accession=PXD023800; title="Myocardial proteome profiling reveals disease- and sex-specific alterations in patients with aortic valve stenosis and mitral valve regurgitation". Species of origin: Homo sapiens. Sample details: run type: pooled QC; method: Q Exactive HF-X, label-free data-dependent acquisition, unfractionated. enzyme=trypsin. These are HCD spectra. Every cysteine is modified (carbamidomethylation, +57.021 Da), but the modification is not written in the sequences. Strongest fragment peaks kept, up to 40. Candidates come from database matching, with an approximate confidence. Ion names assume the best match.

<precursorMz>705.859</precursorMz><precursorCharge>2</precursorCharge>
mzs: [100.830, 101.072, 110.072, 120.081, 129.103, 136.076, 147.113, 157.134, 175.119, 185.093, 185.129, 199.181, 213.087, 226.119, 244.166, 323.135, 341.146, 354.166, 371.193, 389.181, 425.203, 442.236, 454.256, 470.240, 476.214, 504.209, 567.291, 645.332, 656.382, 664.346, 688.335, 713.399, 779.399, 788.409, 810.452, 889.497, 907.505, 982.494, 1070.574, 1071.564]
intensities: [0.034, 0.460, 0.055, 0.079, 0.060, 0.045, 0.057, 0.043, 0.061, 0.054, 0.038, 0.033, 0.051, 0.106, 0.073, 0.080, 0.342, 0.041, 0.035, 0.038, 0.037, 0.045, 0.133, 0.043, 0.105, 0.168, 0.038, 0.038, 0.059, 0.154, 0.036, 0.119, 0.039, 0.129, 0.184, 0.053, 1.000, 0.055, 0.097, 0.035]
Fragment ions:
101.072 immonium Q
120.081 immonium F
129.103 y_1-H2O
136.076 immonium Y
147.113 y_1
185.093 a_2
213.087 b_2
226.119 int PQ
244.166 y_2
323.135 b_3-H2O
341.146 b_3
389.181 int PQY
454.256 y_9²⁺
476.214 a_4
504.209 b_4
567.291 int PGPPAF
656.382 y_6
713.399 y_7
810.452 y_8
907.505 y_9
1070.574 y_10
Proposed peptides:
#1 DPQYPPGPPAFPK	99%
Modifications: none
Formula: C68H95N15O18
Theoretical neutral mass: 1409.6980 Da
Intensity explained: 77%
Cleavages seen: 8 of 12
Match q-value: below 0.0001
Source protein: Titin (TTN, Q8WZ42)
Position in protein: 20511-20523
Organism: Homo sapiens
Precursor neutral mass: 1409.703 Da